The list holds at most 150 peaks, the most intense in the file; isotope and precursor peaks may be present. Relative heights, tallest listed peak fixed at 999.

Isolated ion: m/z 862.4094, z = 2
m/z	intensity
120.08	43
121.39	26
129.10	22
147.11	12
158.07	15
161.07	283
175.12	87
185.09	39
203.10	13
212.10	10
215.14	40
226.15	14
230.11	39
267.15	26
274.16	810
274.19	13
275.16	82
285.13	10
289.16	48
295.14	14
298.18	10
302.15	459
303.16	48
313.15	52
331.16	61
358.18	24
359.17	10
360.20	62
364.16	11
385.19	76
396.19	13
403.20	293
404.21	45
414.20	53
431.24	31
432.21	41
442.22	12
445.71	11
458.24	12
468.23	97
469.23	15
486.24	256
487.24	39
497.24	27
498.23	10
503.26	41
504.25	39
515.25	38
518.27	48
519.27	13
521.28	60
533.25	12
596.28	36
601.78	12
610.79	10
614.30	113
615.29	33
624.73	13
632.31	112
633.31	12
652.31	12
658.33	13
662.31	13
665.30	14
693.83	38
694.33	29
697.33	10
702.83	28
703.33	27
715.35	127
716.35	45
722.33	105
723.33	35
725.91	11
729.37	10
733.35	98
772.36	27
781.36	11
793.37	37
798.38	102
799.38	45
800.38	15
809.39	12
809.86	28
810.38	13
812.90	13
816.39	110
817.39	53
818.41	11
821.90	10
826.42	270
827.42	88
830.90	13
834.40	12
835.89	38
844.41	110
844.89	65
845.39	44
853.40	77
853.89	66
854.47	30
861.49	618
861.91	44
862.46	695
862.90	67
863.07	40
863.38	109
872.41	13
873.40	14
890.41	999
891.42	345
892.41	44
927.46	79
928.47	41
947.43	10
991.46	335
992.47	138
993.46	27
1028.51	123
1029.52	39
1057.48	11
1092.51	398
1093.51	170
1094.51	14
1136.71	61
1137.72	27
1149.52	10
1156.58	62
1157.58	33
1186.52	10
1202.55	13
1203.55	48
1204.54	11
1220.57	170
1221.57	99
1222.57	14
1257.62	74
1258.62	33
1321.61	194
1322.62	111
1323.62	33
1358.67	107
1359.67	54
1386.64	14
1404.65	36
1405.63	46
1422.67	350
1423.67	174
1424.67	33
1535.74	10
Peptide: [Carbamidomethyl]-MLTTQTTPAGM[Oxidation]SAANR
Reliability: 55%
Also possible: M[Carbamidomethyl]LTTQTTPAGM[Oxidation]SAANR (5%)
What each peak is, taking the likeliest candidate: 161.07 [a1]; 175.12 [y1]; 185.09 [TT-H2O internal]; 203.10 [TT internal]; 212.10 [TQ-H2O internal]; 215.14 [LT internal]; 230.11 [TQ internal]; 274.16 [a2]; 275.16 [a2 isotope]; 289.16 [y2]; 302.15 [b2]; 303.16 [b2 isotope]; 313.15 [TTQ-H2O internal]; 331.16 [TTQ internal]; 360.20 [y3]; 385.19 [b3-H2O]; 403.20 [b3]; 404.21 [b3 isotope]; 431.24 [y4]; 432.21 [TTQT internal]; 445.71 [y9^2+]; 486.24 [b4-H2O]; 487.24 [b4-H2O isotope]; 504.25 [b4]; 518.27 [y5]; 519.27 [y5 isotope]; 601.78 [y12-H2O^2+]; 610.79 [y12^2+]; 614.30 [b5-H2O]; 632.31 [b5]; 633.31 [b5 isotope]; 652.31 [y13-H2O^2+]; 658.33 [y7-CH4SO]; 665.30 [y6]; 702.83 [y14-H2O^2+]; 703.33 [y14-H2O^2+ isotope]; 715.35 [b6-H2O]; 716.35 [b6-H2O isotope]; 722.33 [y7]; 723.33 [y7 isotope]; 729.37 [y8-CH4SO]; 733.35 [b6]; 793.37 [y8]; 816.39 [b7-H2O]; 817.39 [b7-H2O isotope]; 826.42 [y9-CH4SO]; 827.42 [y9-CH4SO isotope]; 834.40 [b7]; 853.40 [precursor-H2O^2+]; 872.41 [y9-H2O]; 873.40 [y9-NH3]; 890.41 [y9]; 891.42 [y9 isotope]; 927.46 [y10-CH4SO]; 928.47 [y10-CH4SO isotope]; 991.46 [y10]; 992.47 [y10 isotope]; 993.46 [y10 2nd isotope]; 1028.51 [y11-CH4SO]; 1029.52 [y11-CH4SO isotope]; 1092.51 [y11]; 1093.51 [y11 isotope]; 1094.51 [y11 2nd isotope]; 1156.58 [y12-CH4SO]; 1157.58 [y12-CH4SO isotope]; 1203.55 [y12-NH3]; 1204.54 [y12-NH3 isotope]; 1220.57 [y12]; 1221.57 [y12 isotope]; 1222.57 [y12 2nd isotope]; 1257.62 [y13-CH4SO]; 1258.62 [y13-CH4SO isotope]; 1321.61 [y13]; 1322.62 [y13 isotope]; 1323.62 [y13 2nd isotope]; 1358.67 [y14-CH4SO]; 1359.67 [y14-CH4SO isotope]; 1404.65 [y14-H2O]; 1405.63 [y14-NH3]; 1422.67 [y14]; 1423.67 [y14 isotope]; 1424.67 [y14 2nd isotope]; 1535.74 [y15]

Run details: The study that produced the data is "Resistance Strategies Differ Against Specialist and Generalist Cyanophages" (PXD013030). Protein digestion was performed with trypsin. Fragmentation was carried out by HCD, with Q Exactive as the instrument.